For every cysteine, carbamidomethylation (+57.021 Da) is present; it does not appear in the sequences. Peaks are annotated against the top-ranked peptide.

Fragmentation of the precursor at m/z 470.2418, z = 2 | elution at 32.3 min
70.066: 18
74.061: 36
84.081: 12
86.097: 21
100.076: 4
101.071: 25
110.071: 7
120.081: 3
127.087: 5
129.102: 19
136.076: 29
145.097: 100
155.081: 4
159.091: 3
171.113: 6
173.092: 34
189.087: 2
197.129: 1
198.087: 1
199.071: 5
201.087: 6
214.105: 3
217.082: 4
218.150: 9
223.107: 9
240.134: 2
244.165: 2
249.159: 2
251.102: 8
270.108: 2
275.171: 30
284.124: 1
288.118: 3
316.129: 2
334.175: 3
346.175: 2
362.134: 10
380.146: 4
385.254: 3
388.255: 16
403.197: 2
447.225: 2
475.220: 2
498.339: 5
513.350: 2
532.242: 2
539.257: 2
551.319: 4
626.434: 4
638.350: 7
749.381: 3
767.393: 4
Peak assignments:
* 74.06 = a1
* 84.08 = imm K-NH3
* 86.10 = imm L/I
* 129.10 = y1-H2O
* 136.08 = imm Y
* 145.10 = a2
* 155.08 = b2-H2O
* 171.11 = int(LG)
* 173.09 = b2
* 189.09 = int(ES-CO)
* 199.07 = int(ES-H2O)
* 201.09 = int(AE)
* 217.08 = int(ES)
* 218.15 = y2
* 223.11 = int(SY-CO)
* 251.10 = int(SY)
* 270.11 = int(AES-H2O)
* 275.17 = y3
* 284.12 = b3-H2O
* 288.12 = int(AES)
* 334.18 = int(YLG)
* 362.13 = int(ESY-H2O)
* 380.15 = int(ESY)
* 388.26 = y4
* 551.32 = y5
* 638.35 = y6
* 749.38 = y7-H2O
* 767.39 = y7
Putative IDs:
* TAESYLGAK | confident, 99%
PTMs: none | Calculated mass: 938.4709 Da | Error: -2.0 ppm | Intensity explained: 79% | Bond coverage: 6 of 8

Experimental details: Sample origin: Saccharomyces cerevisiae. Sample details: medium: YPD. Digestion was done with trypsin. The spectra were recorded on Q Exactive HF.